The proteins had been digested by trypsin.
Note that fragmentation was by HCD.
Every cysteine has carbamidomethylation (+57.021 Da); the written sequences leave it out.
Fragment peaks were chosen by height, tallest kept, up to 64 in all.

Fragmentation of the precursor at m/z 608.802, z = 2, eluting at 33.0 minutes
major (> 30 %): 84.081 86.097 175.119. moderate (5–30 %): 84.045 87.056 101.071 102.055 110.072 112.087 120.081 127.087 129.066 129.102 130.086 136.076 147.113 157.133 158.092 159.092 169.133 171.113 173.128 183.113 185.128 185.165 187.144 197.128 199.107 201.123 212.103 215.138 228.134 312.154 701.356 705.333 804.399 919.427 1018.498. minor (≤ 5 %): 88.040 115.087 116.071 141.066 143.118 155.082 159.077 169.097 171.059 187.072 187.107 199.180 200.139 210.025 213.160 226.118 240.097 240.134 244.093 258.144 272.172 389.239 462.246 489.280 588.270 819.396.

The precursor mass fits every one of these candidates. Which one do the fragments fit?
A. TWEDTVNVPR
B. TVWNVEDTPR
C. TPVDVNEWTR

Option C, TPVDVNEWTR.

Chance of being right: 0.99
Assigned peaks: 84.045 = imm E-H2O; 87.056 = imm N; 88.040 = imm D; 102.055 = imm E; 112.087 = imm R-NH3; 158.092 = y1-NH3; 159.092 = imm W; 171.113 = a2; 175.119 = y1; 199.107 = b2; 462.246 = y3; 705.333 = y5; 804.399 = y6; 919.427 = y7; 1018.498 = y8